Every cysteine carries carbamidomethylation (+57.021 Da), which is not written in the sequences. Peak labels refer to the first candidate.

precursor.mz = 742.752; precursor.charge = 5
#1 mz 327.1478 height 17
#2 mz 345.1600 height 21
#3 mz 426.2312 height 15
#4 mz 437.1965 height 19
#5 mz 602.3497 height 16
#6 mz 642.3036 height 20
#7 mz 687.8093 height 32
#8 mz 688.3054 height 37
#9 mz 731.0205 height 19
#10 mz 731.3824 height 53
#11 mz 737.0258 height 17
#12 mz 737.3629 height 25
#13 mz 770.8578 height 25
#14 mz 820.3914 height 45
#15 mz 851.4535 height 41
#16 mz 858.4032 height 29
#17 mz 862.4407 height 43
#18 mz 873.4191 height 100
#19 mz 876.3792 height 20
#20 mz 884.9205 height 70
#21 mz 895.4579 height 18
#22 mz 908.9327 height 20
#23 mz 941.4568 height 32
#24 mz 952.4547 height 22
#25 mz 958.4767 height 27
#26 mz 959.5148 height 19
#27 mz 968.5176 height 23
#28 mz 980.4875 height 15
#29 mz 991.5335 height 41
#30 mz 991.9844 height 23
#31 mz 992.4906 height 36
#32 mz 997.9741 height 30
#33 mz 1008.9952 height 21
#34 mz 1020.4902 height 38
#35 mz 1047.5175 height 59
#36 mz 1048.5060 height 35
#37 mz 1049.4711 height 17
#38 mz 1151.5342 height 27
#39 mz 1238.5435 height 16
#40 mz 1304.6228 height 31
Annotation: y7 (851.4535), y7++ (426.2312), y8 (980.4875), y14++ (884.9205), y16++ (997.9741), y26+++ (1048.5060), b12++ (687.8093), b15++ (858.4032), y6-NH3 (737.3629), b12++ M+1 (688.3054)
ID: NDLSHPIHADNCLLDPEANECWKEPPAYTFR, 60%

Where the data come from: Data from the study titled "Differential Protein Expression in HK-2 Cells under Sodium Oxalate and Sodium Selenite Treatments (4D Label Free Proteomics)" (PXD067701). The sample originates from Homo sapiens. Sample conditions: strain: HK-2; material: cells. Proteins were proteolysed with trypsin. Spectra were acquired by HCD fragmentation; the instrument was Q Exactive.